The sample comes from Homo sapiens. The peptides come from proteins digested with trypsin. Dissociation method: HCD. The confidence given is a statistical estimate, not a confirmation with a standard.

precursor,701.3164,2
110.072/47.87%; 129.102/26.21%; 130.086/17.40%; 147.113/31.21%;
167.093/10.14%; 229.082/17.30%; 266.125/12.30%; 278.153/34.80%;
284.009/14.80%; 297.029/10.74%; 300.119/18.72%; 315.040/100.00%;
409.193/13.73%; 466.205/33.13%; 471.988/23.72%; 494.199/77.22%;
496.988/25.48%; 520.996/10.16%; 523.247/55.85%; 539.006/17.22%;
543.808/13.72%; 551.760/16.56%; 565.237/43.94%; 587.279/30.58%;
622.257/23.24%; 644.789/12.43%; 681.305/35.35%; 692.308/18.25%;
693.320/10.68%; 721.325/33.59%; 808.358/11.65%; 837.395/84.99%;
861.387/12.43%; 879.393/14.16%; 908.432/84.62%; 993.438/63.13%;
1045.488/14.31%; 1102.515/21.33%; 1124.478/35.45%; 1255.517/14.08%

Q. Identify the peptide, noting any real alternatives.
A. [Acetyl]-ADAGHAGVSANMMK
P(correct): 0.99

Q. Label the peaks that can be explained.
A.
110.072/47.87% imm H; 129.102/26.21% y1-H2O; 130.086/17.40% y1-NH3; 147.113/31.21% y1;
167.093/10.14% ?; 229.082/17.30% b2; 266.125/12.30% int. AGH; 278.153/34.80% y2;
284.009/14.80% ?; 297.029/10.74% ?; 300.119/18.72% b3; 315.040/100.00% ?;
409.193/13.73% y3; 466.205/33.13% a5; 471.988/23.72% ?; 494.199/77.22% b5;
496.988/25.48% ?; 520.996/10.16% ?; 523.247/55.85% y10++; 539.006/17.22% ?;
543.808/13.72% ?; 551.760/16.56% y11++; 565.237/43.94% b6; 587.279/30.58% y12++;
622.257/23.24% b7; 644.789/12.43% y13++; 681.305/35.35% y6; 692.308/18.25% precursor-H2O++;
693.320/10.68% ?; 721.325/33.59% b8; 808.358/11.65% b9; 837.395/84.99% y8;
861.387/12.43% b10-H2O; 879.393/14.16% b10; 908.432/84.62% y9; 993.438/63.13% b11;
1045.488/14.31% y10; 1102.515/21.33% y11; 1124.478/35.45% b12; 1255.517/14.08% b13